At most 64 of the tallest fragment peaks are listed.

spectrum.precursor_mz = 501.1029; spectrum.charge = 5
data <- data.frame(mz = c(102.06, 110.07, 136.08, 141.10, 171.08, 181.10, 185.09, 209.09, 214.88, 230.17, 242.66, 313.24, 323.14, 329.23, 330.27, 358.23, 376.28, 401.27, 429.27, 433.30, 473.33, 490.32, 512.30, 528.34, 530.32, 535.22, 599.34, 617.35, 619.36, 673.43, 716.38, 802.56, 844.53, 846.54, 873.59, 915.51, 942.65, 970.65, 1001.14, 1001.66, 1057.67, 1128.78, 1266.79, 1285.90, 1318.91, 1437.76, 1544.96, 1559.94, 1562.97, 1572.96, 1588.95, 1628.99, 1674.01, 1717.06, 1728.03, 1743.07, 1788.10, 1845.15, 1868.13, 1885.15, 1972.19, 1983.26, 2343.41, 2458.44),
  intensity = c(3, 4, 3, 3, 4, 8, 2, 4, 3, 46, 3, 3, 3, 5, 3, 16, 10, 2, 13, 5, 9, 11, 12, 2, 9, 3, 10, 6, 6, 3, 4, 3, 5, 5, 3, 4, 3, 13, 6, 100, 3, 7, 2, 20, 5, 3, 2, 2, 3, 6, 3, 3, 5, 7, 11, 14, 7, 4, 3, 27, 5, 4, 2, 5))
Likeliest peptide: (+229.16)-QATSPASK(+229.16)K(+229.16)PAQEGGK(+229.16) - near certain
PTMs: a TMT 6/10/11-plex tag on the N-terminus, a TMT 6/10/11-plex tag on K8, a TMT 6/10/11-plex tag on K9 and a TMT 6/10/11-plex tag on K16
Elemental formula: C98[13C]16H193N25[15N]4O32
Precursor error: -0.1 ppm
Explained intensity: 43%
Source protein: Nucleolar transcription factor 1 (UBTF, P17480)
Residues: 386-401
Taxon: Homo sapiens
Residues whose order the peaks leave open: S7-K9, P10-Q12
Peak annotations: cleaved tag at 230.17 | y12 at 1885.15 | b1 at 358.23 | internal-PASK(+229.16)K(+229.16) at 970.65 | b2 at 429.27 | b3-H2O at 512.30 | y3 at 490.32 | b4-H2O at 599.34 | y1 at 376.28 | b3 at 530.32 | y11 at 1788.10 | y10 at 1717.06 | y4 at 619.36 | b4 at 617.35 | y2 at 433.30 | y13 at 1972.19 | y7 at 915.51 | y12-NH3 at 1868.13 | internal-ASK(+229.16)K(+229.16) at 873.59 | Imm-E at 102.06 | internal-SK(+229.16)K(+229.16) at 802.56 | a2 at 401.27

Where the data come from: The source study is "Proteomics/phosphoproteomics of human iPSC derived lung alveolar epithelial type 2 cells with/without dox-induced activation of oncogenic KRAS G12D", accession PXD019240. The sample was taken from Homo sapiens. Experimental condition: strain: iPSC line with NKX2-1 GFP and SFTPC tdTomato reporters; material: iPSC-derived alveolar epithelial type 2 cells; genotype: doxycycline-inducible KRAS G12D in AAVS1; extract: whole proteome; tmt mix: doxycycline vs vehicle. Proteins were subjected to digestion with trypsin. Mass spectrometer: Q Exactive HF-X. The software merged each recognised isotope cluster into one peak at charge 1.